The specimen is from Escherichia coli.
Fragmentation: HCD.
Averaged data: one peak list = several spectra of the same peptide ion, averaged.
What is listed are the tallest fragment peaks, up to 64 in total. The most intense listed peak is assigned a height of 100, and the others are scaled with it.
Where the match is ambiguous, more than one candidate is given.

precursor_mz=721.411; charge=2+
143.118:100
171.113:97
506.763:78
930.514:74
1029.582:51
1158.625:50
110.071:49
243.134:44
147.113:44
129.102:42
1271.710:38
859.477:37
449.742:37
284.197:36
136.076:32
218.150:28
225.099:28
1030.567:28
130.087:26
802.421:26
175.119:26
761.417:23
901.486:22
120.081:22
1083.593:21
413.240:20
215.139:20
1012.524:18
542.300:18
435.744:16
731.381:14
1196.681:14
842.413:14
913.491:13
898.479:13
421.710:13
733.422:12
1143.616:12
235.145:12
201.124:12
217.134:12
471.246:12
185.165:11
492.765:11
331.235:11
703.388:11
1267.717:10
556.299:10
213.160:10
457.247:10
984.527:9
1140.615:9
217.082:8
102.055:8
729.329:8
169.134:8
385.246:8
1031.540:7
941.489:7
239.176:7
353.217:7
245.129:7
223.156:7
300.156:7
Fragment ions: 353.217 y3 | 703.388 y6 | 859.477 y8 | 930.514 y9 | 1029.582 y10 | 1158.625 y11 | 1271.710 y12 | 171.113 b2 | 284.197 b3 | 413.240 b4 | 913.491 y9-NH3 | 457.247 y9-NH3++ | 1140.615 y11-H2O | 143.118 a2 | 385.246 a4 | 185.165 internal VL-CO | 213.160 internal VL | 215.139 internal LE-CO | 243.134 internal LE | 300.156 internal EVA | 102.055 imm E | 110.071 imm H
Top hit: AVLEVAGVHNVLAK with a sodium ion in place of a proton (+21.982 Da); the site is not settled (confident, 99%)
Source protein: Small ribosomal subunit protein uS5 (rpsE, P0A7W1); Taxon: Escherichia coli